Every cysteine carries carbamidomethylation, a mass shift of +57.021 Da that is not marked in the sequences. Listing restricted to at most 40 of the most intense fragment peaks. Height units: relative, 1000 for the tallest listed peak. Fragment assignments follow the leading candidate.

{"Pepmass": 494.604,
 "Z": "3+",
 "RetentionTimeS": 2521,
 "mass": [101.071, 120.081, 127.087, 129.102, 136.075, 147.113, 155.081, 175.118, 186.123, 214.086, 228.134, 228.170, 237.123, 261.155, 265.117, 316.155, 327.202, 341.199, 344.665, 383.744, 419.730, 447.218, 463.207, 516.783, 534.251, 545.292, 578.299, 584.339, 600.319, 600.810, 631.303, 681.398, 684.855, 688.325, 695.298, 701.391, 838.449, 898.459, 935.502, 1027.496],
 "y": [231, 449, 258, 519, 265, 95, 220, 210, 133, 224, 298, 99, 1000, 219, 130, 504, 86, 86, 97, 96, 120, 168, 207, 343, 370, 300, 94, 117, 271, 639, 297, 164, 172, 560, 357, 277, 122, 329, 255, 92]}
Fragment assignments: {"y1-H2O": 129.102, "y1": 147.113, "b2": 228.134, "y2": 261.155, "y6++": 316.155, "b3": 327.202, "b6++": 341.199, "y7++": 344.665, "y4": 447.218, "y5": 534.251, "y11++": 578.299, "b5": 584.339, "y6": 631.303, "b6": 681.398, "y13++": 684.855, "y7": 688.325, "y9": 898.459, "y10": 1027.496}
Candidate: INVKEPLGPSGENK
Confidence: confident, 99%
Runners-up: none in contention
Modifications: none
Molecular formula: C64H108N18O22
Monoisotopic mass: 1480.7886 Da
Matched intensity: 41%
Bonds covered: 12 of 13
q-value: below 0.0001
Source protein: Photosystem II 10 kDa polypeptide, chloroplastic (AXG93_1356s1000, A0A176WR39)
Taxon: Marchantia polymorpha

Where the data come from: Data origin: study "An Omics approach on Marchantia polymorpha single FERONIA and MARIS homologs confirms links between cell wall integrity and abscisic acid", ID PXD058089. Source organism: Marchantia polymorpha. Conditions of this sample: run type: fraction series; material: thallus with rhizoids; pooled conditions: Tak-1, Tak-2, Mpfer-1, Mpmri-1; extract: strong cation exchange fractionation; fraction: SCX fraction 8. Protease for the digest: trypsin. Instrument: Q Exactive Plus (fragmentation by HCD).